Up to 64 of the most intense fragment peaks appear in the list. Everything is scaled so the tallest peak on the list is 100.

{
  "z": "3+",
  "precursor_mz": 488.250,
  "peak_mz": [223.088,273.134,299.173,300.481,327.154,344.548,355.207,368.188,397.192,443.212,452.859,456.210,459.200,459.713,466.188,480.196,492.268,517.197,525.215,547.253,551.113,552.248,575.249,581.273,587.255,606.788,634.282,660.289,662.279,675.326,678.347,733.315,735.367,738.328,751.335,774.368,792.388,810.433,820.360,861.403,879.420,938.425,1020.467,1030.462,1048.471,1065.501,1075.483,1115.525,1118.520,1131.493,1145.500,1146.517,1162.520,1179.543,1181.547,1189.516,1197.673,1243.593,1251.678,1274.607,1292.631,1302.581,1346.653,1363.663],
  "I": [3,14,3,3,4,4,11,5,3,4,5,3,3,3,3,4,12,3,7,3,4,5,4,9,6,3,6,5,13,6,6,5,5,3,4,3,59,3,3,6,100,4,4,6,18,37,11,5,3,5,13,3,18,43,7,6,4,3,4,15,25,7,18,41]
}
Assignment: VAINWSGGWHHAK
Certainty: very high, 99%
Modified residues: none
Monoisotopic mass: 1461.7266 Da
Source protein: Histone deacetylase 8 (Hdac8, Q8VH37)
Location: 133-145
Fragment annotation: 299.173 [int. AIN], 355.207 [y3], 368.188 [y6++], 492.268 [y4], 581.273 [y10-H2O++], 678.347 [y5], 735.367 [y6], 792.388 [y7], 861.403 [y8-H2O], 879.420 [y8], 1048.471 [y9-NH3], 1065.501 [y9], 1162.520 [y10-NH3], 1179.543 [y10], 1274.607 [y11-H2O], 1292.631 [y11], 1363.663 [y12]

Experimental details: The sample analysed here came from Mus musculus. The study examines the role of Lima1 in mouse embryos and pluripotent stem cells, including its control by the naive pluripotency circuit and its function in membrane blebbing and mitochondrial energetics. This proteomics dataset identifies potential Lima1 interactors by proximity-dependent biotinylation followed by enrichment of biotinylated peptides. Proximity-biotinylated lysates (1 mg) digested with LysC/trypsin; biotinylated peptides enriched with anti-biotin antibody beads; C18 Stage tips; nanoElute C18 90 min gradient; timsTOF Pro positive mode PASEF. Sample details: treatment: proximity-dependent biotinylation of Lima1 interactors; extract: anti-biotin antibody enrichment of biotinylated peptides. The proteins had been digested by trypsin. Instrument of acquisition: timsTOF Pro. Peaks come from MaxQuant's processed lists, in which most multiply charged fragments are given as 1+.